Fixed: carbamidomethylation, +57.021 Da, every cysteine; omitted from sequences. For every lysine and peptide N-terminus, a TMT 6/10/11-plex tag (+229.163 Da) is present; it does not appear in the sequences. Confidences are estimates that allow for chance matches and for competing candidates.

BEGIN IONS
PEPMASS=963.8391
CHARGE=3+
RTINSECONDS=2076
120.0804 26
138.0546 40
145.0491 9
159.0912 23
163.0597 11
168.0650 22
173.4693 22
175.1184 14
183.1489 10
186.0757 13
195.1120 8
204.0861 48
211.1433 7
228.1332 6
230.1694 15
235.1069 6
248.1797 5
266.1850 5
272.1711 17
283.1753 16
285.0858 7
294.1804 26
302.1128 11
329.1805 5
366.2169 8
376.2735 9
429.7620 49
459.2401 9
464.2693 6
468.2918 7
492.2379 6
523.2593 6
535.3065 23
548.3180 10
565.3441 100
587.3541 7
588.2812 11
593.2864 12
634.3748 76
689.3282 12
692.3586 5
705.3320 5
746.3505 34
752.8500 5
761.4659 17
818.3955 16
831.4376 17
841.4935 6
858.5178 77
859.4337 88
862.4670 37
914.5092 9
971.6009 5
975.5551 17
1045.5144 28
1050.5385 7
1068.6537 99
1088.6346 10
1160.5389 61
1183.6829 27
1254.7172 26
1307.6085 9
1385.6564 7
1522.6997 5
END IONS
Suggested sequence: NDETGLWDFTNLADPLPPVPPVPR
Reliability: firm, 99%
Mods: only the fixed ones
Theoretical neutral mass: 2888.4911 Da
Mass error: +1.5 ppm
Intensity explained: 66%
Bonds covered: 19 of 23
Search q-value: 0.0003
Protein match: Pro-apoptotic serine protease NMA111 (CTHT_0039280, G0S3Y1)
Protein positions: 511-534
Taxon: Chaetomium thermophilum
Labelled peaks: 175.1184 (y1), 272.1711 (y2), 468.2918 (y4), 565.3441 (y5), 283.1753 (y5(2+)), 761.4659 (y7), 858.5178 (y8), 429.7620 (y8(2+)), 971.6009 (y9), 1068.6537 (y10), 1183.6829 (y11), 1254.7172 (y12), 459.2401 (b2), 588.2812 (b3), 689.3282 (b4), 746.3505 (b5), 859.4337 (b6), 1045.5144 (b7), 1160.5389 (b8), 1307.6085 (b9), 1522.6997 (b11), 548.3180 (y5-17), 841.4935 (y8-17), 831.4376 (a6), 183.1489 (internal-PL-28), 195.1120 (internal-PP), 211.1433 (internal-PL), 228.1332 (internal-NL), 294.1804 (internal-PPV), 302.1128 (internal-WD), 329.1805 (internal-TNL), 587.3541 (internal-PPVPPV), 120.0804 (immonium F), 159.0912 (immonium W), 230.1694 (intact tag)

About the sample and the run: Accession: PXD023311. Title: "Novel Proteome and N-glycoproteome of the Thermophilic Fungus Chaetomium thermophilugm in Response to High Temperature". Sample: Thermochaetoides thermophila. Sample details: strain: CGMCC 3.17990; material: mycelium; medium: CCM medium; time: 3 days growth; temperature: 30, 50 and 55 °C mixed in one TMT set; fraction: 1. Proteins were digested with trypsin. Fragmentation was carried out by HCD, with Q Exactive Plus as the instrument.